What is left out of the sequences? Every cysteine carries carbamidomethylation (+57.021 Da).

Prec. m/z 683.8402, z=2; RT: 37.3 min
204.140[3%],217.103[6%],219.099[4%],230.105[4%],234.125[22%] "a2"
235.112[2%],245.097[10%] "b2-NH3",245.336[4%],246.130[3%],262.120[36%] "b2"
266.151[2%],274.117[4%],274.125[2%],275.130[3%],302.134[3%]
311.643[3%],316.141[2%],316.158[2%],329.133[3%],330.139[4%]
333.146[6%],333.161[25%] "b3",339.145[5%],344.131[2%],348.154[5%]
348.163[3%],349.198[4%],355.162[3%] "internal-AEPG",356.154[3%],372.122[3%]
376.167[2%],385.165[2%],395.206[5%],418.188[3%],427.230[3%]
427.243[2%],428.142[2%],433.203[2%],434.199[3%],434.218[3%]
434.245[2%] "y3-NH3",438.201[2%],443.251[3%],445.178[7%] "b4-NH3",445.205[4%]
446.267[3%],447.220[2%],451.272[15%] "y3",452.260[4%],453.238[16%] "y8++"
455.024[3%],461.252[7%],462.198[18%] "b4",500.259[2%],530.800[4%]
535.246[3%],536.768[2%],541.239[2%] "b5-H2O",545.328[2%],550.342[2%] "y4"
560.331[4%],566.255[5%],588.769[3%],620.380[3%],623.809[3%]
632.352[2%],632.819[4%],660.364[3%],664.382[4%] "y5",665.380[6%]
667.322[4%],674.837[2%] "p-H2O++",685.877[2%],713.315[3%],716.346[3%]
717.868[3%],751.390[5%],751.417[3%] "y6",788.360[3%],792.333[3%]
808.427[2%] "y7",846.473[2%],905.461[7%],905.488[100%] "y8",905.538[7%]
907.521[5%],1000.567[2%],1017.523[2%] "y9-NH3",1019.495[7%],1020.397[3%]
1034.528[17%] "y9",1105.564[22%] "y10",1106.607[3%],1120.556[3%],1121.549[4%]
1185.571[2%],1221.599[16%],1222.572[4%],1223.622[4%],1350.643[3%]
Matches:
- NFAEPGSNVYIR: toss-up
- NFAEPGSNVYLR: toss-up
I/L variants: identical fragment masses.

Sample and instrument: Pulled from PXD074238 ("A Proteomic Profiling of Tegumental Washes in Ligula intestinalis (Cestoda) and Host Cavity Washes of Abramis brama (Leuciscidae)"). Sample conditions: extract: PBS wash with protease inhibitors. The protease here was trypsin. The mass spectrometer was timsTOF Pro.